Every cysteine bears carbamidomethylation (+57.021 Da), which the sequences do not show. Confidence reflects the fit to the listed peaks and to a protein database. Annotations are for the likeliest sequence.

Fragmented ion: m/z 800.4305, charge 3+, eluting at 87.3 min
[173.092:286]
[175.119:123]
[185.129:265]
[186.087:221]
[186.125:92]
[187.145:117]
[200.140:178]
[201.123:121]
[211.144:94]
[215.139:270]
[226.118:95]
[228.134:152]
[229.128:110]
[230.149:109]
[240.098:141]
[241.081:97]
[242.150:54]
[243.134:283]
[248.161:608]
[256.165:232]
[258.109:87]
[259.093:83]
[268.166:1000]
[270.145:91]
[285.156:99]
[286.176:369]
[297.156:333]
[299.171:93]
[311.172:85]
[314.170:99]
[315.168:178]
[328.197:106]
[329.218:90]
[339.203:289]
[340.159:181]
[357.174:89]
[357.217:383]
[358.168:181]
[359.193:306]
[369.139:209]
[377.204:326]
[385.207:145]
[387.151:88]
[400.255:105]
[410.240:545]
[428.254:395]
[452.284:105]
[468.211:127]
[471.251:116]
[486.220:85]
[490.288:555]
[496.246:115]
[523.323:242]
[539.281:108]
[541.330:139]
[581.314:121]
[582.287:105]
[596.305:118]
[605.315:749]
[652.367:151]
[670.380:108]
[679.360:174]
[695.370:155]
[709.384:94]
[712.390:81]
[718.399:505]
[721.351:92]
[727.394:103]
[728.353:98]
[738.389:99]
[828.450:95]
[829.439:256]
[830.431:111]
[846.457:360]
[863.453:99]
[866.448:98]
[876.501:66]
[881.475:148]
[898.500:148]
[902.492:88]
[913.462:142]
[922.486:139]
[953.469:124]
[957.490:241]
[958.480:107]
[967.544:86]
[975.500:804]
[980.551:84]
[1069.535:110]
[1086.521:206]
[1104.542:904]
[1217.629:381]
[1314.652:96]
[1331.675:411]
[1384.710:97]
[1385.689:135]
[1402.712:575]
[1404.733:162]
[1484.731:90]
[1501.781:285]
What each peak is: no ion series assigned
Suggested sequence: unidentified

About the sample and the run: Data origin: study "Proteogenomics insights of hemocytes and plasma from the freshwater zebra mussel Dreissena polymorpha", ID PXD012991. The sample analysed here came from Dreissena polymorpha. Proteins were proteolysed with trypsin. What were the spectra measured on? Q Exactive.